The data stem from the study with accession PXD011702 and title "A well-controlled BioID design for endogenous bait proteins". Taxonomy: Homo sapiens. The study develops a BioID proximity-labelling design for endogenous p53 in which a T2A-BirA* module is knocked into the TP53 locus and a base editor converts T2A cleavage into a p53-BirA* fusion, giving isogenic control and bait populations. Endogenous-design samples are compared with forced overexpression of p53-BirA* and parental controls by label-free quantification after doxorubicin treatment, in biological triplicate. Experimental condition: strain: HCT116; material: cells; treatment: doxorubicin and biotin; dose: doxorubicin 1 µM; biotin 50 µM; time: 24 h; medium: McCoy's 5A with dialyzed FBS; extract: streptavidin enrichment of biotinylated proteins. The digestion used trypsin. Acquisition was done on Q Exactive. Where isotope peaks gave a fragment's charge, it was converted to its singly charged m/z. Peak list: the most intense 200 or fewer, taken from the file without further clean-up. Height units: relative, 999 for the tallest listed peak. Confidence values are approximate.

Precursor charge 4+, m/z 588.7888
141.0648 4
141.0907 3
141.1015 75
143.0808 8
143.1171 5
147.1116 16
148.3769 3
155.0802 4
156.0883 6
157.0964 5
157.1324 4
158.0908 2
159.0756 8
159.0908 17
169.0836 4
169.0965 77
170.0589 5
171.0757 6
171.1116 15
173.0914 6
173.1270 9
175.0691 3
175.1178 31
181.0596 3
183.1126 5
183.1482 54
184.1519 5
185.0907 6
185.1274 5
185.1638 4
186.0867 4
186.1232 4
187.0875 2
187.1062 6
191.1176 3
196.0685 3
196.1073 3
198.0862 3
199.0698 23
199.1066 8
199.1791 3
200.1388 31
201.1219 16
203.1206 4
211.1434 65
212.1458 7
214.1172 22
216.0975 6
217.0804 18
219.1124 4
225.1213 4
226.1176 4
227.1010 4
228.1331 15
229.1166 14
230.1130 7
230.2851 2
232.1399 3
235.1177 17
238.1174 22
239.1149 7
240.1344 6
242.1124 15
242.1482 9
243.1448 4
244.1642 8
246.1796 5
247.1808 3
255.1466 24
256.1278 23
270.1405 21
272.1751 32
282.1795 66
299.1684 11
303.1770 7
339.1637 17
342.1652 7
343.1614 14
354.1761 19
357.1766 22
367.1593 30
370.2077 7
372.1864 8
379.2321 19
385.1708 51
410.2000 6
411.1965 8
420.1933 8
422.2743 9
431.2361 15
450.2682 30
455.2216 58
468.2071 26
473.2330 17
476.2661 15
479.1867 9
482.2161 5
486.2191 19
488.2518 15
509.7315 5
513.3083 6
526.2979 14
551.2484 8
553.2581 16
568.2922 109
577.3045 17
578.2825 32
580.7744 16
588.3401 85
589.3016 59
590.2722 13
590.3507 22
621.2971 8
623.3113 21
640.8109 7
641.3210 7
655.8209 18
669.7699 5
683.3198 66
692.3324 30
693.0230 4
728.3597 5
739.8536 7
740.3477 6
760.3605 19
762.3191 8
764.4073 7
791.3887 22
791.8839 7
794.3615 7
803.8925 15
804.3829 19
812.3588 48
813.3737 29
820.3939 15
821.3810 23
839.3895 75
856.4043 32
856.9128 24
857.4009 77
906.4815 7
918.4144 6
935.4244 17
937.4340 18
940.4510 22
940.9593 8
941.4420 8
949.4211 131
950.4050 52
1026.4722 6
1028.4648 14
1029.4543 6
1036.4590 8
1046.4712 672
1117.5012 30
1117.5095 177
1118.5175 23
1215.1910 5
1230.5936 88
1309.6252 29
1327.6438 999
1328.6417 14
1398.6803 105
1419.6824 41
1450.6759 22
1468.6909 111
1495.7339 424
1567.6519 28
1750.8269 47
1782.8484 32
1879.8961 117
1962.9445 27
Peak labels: {"175.1178": "y1", "303.1770": "y2", "431.2361": "y3", "568.2922": "y4", "683.3198": "y5", "342.1652": "y5 2+", "812.3588": "y6", "949.4211": "y7", "1046.4712": "y8", "1117.5095": "y9", "1230.5936": "y10", "1327.6438": "y11", "1398.6803": "y12", "1495.7339": "y13", "856.4043": "y15 2+", "1782.8484": "y16", "1879.8961": "y17", "940.4510": "y17 2+", "214.1172": "b3", "372.1864": "b5", "473.2330": "b6", "641.3210": "b8", "728.3597": "b9", "857.4009": "b10", "158.0908": "y1-NH3", "1028.4648": "y8-H2O", "1029.4543": "y8-NH3", "1309.6252": "y11-H2O", "739.8536": "y13-NH3 2+", "803.8925": "y14-H2O 2+", "804.3829": "y14-NH3 2+", "1962.9445": "y18-H2O", "196.1073": "b3-H2O", "354.1761": "b5-H2O", "455.2216": "b6-H2O", "623.3113": "b8-H2O", "839.3895": "b10-H2O", "186.1232": "a3", "141.0648": "internal-GT-H2O", "141.1015": "internal-PA-CO", "157.0964": "internal-GV", "157.1324": "internal-LA-CO", "159.0756": "internal-GT", "169.0965": "internal-PA", "171.1116": "internal-TP-CO", "183.1482": "internal-PL-CO", "185.1274": "internal-LA", "199.0698": "internal-SE-H2O", "199.1066": "internal-TP", "211.1434": "internal-PL", "217.0804": "internal-SE", "227.1010": "internal-EP", "235.1177": "internal-PH", "238.1174": "internal-PAS-H2O", "256.1278": "internal-PAS", "282.1795": "internal-APL", "357.1766": "internal-GTTP", "379.2321": "internal-PAPL", "385.1708": "internal-PASE", "450.2682": "internal-PAPLA", "479.1867": "internal-PHED", "553.2581": "internal-PASEPA", "184.1519": "internal-PL-CO isotope", "212.1458": "internal-PL isotope", "856.9128": "y15 2+ isotope", "940.9593": "y17 2+ isotope", "1118.5175": "y9 isotope", "1328.6417": "y11 isotope"}
Assignment: GGVGTTPASEPAPLAPHEDHQQR
Posterior probability: 0.99
Modified residues: none
Molecular formula: C99H154N32O35
Monoisotopic mass: 2351.1254 Da
Error: +0.3 ppm
Matched intensity: 74%
Bonds covered: 19 of 22
Protein: Calmin (CLMN, Q96JQ2)
Residues: 803-825
Protein's organism: Homo sapiens
Order taken from the database: G1-V3, G4-T5